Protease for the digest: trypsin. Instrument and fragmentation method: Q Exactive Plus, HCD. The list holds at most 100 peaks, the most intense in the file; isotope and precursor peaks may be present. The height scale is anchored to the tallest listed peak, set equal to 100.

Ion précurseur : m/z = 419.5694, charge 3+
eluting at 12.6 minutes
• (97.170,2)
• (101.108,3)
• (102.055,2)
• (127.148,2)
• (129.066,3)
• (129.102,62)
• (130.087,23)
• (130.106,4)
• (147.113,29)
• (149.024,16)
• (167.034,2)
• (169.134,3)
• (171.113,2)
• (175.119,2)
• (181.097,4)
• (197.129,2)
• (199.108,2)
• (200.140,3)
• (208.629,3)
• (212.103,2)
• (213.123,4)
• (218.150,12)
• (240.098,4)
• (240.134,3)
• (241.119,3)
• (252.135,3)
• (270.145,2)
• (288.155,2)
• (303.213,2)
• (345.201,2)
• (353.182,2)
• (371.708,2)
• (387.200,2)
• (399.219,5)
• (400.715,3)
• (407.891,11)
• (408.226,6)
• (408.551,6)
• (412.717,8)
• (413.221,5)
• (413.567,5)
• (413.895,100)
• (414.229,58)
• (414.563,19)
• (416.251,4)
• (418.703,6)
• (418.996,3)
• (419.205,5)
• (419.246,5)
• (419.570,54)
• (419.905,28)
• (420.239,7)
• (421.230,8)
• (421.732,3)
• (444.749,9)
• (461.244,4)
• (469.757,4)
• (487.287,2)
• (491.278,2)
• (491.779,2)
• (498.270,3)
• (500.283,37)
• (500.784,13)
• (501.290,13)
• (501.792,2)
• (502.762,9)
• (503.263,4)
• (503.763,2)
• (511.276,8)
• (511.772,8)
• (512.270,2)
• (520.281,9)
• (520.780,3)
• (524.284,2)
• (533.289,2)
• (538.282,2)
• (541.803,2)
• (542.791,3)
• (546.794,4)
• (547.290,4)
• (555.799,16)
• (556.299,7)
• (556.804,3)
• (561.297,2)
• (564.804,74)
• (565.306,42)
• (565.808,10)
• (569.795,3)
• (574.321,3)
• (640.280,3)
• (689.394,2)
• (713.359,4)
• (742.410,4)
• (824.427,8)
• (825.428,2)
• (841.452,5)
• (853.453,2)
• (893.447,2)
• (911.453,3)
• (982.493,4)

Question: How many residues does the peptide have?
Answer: 12 residues.

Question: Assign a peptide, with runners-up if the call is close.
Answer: KETRPASAPTAK
Estimated confidence: very high

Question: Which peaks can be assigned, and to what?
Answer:
precursor-17^3 413.895
y11^2 564.804
y1-18 129.102
precursor-17^3 isotope 414.229
precursor^3 419.570
y11^2 isotope 565.306
y10^2 500.283
y1 147.113
precursor^3 isotope 419.905
y1-17 130.087
precursor-17^3 2nd isotope 414.563
b11^2 555.799
y10^2 isotope 500.784
y10^2 2nd isotope 501.290
y2 218.150
y11^2 2nd isotope 565.808
b10^2 520.281
b8-17^2 412.717
b10-18^2 511.276
b8-17 824.427
b8^2 421.230
precursor^3 2nd isotope 420.239
b11^2 isotope 556.299
precursor-18^3 413.567
b8 841.452
b8-17^2 isotope 413.221
y4 416.251
b11-17^2 547.290
b11-18^2 546.794
b9^2 469.757
b9-17^2 461.244
y8 742.410
int(PT-18) 181.097
y1-18 isotope 130.106
b2-17 241.119
b2-18 240.134
b8^2 isotope 421.732
b10^2 isotope 520.780
y2-18 200.140
a1 101.108
y4^2 208.629
b11^2 2nd isotope 556.804
int(APT-18) 252.135
b4-17 498.270
y6 574.321
int(PT) 199.108
b8-17 isotope 825.428
y10-18^2 491.278
int(APT) 270.145
int(PT-28) 171.113
y5 487.287
y10-18^2 isotope 491.779
y8^2 371.708
y10^2 3rd isotope 501.792
int(ETR) 387.200
imm E 102.055

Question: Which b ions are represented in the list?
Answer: b8, b9, b10 and b11.

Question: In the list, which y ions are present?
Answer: y1, y2, y4, y5, y6, y8, y10 and y11.